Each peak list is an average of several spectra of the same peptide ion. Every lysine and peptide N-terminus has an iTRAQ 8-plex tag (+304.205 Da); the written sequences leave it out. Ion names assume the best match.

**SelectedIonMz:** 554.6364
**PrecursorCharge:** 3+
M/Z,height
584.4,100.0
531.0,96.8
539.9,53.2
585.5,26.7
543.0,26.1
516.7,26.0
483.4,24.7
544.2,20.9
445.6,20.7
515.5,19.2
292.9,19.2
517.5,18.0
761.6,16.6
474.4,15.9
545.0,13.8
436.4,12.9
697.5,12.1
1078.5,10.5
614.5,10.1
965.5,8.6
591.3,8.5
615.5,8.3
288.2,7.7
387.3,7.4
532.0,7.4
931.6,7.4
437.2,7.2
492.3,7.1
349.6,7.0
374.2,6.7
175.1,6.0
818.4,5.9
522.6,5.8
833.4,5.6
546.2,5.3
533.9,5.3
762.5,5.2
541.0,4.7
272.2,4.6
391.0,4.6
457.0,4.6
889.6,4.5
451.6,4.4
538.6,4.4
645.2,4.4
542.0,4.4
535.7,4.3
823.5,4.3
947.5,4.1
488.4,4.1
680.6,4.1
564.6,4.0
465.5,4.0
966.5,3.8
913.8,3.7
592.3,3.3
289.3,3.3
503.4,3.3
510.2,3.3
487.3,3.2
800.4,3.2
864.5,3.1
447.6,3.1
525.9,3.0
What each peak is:
175.1: y1 +R
374.2: y3 +AQ
487.3: y4 +L
584.4: y5 +P
292.9: y5^2
697.5: y6 +L
457.0: y8^2 +NT
436.4: b1 +M
864.5: b5
965.5: b6 +T
483.4: b6^2
1078.5: b7 +L
539.9: b7^2
947.5: b6-H2O
474.4: b6-H2O^2
531.0: b7-H2O^2
585.5: y5 isotope
966.5: b6 isotope
Top hit: MQADNTLPLAQR
Estimated confidence: almost certain, 99%
Alternative assignments: n/a
Mods: only the fixed ones
Elemental formula: C63[13C]7H120N21[15N]O22S
Share of listed intensity explained: 53%
Bond coverage: 8 of 11
From protein: Mitochondrial dicarboxylate/tricarboxylate transporter DTC (DTC, Q9C5M0)
Location: 133-144
Protein's organism: Arabidopsis thaliana
Residues the ladder does not order: Q2-D4, A10-Q11

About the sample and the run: Biological source: Arabidopsis thaliana. The data were collected using CID fragmentation. Fragment m/z values are accurate only to about 0.5.